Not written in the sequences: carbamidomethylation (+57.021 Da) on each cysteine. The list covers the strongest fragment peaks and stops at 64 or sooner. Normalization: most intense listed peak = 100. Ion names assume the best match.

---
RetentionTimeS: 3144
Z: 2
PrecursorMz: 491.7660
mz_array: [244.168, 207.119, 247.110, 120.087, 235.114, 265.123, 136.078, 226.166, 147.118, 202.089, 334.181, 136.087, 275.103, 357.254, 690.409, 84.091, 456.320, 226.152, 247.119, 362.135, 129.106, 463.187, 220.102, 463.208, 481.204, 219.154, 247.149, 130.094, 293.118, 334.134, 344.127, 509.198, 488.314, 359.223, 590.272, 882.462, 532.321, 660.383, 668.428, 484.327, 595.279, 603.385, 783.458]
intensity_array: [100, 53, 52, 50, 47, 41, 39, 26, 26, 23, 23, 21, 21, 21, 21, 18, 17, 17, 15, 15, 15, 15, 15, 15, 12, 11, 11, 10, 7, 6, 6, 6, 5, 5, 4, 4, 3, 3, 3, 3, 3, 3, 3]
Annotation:
| m/z | ion |
|---|---|
| 129.106 | y1-H2O |
| 136.078 | immonium Y |
| 147.118 | y1 |
| 244.168 | y2 |
| 265.123 | a2 |
| 275.103 | b2-H2O |
| 293.118 | b2 |
| 334.181 | internal SFV |
| 357.254 | y3 |
| 362.135 | b3-H2O |
| 456.320 | y4 |
| 509.198 | b4-H2O |
| 603.385 | y5 |
| 690.409 | y6 |
Call: EYSFVIPK
Posterior probability: 0.99
PTMs: none; Molecular formula: C48H71N9O13; Calculated monoisotopic mass: 981.5171 Da; Matched intensity: 44%; Backbone bonds with an ion: 6 of 7; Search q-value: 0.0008; Protein's organism: Helicobacter pylori; Residues whose order the peaks leave open: E1-Y2

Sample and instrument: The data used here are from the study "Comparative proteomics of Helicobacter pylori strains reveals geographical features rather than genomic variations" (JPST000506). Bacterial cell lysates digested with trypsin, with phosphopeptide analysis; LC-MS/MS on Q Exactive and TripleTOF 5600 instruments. Conditions of this sample: organism: Helicobacter pylori. Digestion of the proteins employed trypsin.